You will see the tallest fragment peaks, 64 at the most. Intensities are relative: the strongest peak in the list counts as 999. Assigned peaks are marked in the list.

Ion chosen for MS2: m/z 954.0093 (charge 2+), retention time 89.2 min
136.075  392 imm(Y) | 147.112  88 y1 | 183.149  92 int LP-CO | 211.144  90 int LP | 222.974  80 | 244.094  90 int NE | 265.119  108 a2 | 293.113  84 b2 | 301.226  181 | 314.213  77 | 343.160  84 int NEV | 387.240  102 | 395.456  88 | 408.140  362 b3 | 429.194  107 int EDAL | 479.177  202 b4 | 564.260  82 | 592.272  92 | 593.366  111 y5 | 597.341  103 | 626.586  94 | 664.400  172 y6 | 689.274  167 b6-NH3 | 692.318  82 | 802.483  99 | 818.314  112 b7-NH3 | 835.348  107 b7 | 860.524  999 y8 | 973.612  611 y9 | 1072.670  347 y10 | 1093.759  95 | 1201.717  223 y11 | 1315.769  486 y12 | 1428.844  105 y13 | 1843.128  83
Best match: YEDALNEVLPVAFSIVK
Match probability: 99%
Other possibilities: none close
PTMs: none | Monoisotopic mass: 1906.0088 Da | Error: -2.5 ppm | Explained intensity: 80% | Backbone bonds with an ion: 11 of 16 | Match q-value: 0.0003 | Taxon: Segatella baroniae | Neutral mass: 1906.004 Da | Order not fixed by the main ion series: Y1-E2, P10-V11, F13-V16

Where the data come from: This one is from Segatella baroniae B14. Sample details: strain: B14; material: cells; medium: M2-B. Peptides were generated by digestion with trypsin. Fragmentation was carried out by HCD, with Q Exactive HF as the instrument.